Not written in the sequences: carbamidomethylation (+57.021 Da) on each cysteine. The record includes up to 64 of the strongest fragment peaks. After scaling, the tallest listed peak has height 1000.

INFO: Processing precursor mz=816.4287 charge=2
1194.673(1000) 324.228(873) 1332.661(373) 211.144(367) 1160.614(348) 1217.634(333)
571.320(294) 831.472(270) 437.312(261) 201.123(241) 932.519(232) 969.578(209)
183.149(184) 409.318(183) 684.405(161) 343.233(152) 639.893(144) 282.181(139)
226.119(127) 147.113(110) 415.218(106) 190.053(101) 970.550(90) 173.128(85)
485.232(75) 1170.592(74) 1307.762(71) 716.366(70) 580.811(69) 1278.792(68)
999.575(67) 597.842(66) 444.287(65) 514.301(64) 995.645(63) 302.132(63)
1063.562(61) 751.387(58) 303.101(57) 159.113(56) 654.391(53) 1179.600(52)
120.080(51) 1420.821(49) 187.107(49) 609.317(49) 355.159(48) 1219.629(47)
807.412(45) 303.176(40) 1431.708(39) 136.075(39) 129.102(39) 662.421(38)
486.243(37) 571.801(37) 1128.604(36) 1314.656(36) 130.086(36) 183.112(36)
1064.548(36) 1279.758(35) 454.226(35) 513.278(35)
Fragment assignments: 120.080 [imm(F)], 129.102 [y1-H2O], 130.086 [y1-NH3], 147.113 [y1], 159.113 [internal SV-CO], 173.128 [a2], 183.112 [b2-H2O], 187.107 [internal SV], 201.123 [b2], 282.181 [b3-H2O], 302.132 [internal SVD], 343.233 [y3], 415.218 [b4], 454.226 [b5-H2O], 514.301 [y5], 571.320 [y6], 571.801 [y11-H2O++], 580.811 [y11++], 609.317 [y12++], 684.405 [y7], 716.366 [y14++], 831.472 [y8], 932.519 [y9], 1063.562 [y10], 1160.614 [y11], 1217.634 [y12], 1314.656 [y13-H2O], 1332.661 [y13]
Proposed sequence: LSVDGPMTFLGGNPVK
Reliability: very high
PTMs: none
Calculated monoisotopic mass: 1630.8389 Da
Precursor mass error: +2.4 ppm
Explained intensity: 43%
Cleavages seen: 12 of 15
From protein: Sal-like protein 1 (SALL1, Q9NSC2)
Residues: 1197-1212
Precursor neutral mass: 1630.843 Da
Residues the ladder does not order: L1-S2, G12-N13, P14-V15

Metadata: Species sampled: Homo sapiens. Conditions of this sample: strain: U2OS; treatment: untreated; time: 0 h; extract: His10-SUMO-2 conjugate purification (denaturing). Proteins were proteolysed with trypsin. MS/MS fragmentation: HCD.